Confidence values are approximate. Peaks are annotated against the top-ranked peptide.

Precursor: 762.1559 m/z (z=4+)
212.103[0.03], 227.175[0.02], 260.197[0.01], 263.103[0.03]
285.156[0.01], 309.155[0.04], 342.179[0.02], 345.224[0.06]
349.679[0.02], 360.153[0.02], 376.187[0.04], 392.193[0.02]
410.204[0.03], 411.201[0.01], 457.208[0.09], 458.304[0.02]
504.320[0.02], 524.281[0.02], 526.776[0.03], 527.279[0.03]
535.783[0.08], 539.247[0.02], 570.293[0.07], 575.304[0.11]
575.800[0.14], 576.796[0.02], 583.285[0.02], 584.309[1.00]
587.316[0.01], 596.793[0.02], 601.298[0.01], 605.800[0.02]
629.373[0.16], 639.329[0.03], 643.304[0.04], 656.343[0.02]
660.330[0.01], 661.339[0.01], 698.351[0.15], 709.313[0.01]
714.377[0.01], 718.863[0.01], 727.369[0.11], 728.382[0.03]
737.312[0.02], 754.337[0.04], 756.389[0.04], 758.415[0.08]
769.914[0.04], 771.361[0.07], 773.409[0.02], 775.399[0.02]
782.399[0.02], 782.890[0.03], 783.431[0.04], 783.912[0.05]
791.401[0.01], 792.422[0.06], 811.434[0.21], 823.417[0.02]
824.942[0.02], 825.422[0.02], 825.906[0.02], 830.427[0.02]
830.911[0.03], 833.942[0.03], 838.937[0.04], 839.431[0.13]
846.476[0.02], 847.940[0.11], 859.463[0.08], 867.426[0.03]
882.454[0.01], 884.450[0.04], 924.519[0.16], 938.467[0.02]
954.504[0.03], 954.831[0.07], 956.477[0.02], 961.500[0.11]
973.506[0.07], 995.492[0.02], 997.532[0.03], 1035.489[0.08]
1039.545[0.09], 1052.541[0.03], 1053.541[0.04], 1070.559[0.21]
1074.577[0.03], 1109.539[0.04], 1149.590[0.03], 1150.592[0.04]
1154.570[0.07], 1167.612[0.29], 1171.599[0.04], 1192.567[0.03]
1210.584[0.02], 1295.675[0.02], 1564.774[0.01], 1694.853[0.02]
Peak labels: 212.10: int PN; 227.18: int II; 263.10: int FD; 285.16: int GNI; 309.16: int PPN; 342.18: int PPF; 345.22: y3; 360.15: int PFD; 376.19: int FDI; 410.20: int PPNT; 457.21: int PPFD; 458.30: y4; 526.78: y10-H2O++; 527.28: y10-H2O++ isotope; 535.78: y10++; 539.25: int PPNTE; 570.29: int PPFDI; 575.30: y11-H2O++; 575.80: y11-NH3++; 584.31: y11++; 601.30: int PFDIQ; 629.37: y6; 639.33: y12-H2O++; 698.35: int PPFDIQ; 758.42: y7; 859.46: y8; 954.50: y26+++; 954.83: y26+++ isotope; 956.48: y9-NH3; 973.51: y9; 1052.54: y10-H2O; 1053.54: y10-NH3; 1070.56: y10; 1150.59: y11-NH3; 1167.61: y11; 1295.68: y12
Sequence: AIPPFDIQIIDDKGNIQPPNTEGNIGIR
Chance of being right: 0.90
Modifications: none
Formula: C135H217N37O43
Error: +0.5 ppm
Explained intensity: 57%
Backbone bonds with an ion: 10 of 27
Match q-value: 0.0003
Taxon: Bos taurus

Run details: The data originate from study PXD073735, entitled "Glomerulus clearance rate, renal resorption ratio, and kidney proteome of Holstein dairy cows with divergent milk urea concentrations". The origin of the sample is Bos taurus. Experimental condition: strain: German Holstein; material: kidney cortex and medulla; medium: total mixed ration, 15% crude protein. The enzyme used for digestion was trypsin. Which instrument? Q Exactive HF.